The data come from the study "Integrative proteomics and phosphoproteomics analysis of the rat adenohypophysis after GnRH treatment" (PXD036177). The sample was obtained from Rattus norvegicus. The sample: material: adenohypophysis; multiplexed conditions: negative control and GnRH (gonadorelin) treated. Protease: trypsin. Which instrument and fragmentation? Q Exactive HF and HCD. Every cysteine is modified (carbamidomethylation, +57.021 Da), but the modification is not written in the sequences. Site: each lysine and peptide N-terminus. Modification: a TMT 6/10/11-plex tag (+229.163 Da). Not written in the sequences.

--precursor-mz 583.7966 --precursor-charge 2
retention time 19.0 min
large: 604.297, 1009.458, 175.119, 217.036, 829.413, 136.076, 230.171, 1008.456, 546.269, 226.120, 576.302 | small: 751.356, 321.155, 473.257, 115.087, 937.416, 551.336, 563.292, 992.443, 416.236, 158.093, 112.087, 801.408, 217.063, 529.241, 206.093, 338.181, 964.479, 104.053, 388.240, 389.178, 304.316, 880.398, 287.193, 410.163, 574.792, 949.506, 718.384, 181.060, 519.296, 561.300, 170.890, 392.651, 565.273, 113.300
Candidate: GEGMPQYR (confidence 0.99)
PTMs: only the fixed ones
Chemical formula: C47[13C]4H80N13[15N]O15S
Intensity explained: 62%
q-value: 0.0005
Ion assignments:
- y1, 175.12
- y2, 338.18
- y4, 563.29
- y6, 751.36
- y7, 880.40
- b1, 287.19
- b2, 416.24
- b3, 473.26
- b4, 604.30
- b6, 829.41
- y1-NH3, 158.09
- y2-NH3, 321.16
- y4-NH3, 546.27
- a2, 388.24
- a4, 576.30
- prec-H2O++, 574.79
- PQ internal, 226.12
- M immonium, 104.05
- R-NH3 immonium, 112.09
- Y immonium, 136.08
- cleaved tag, 230.17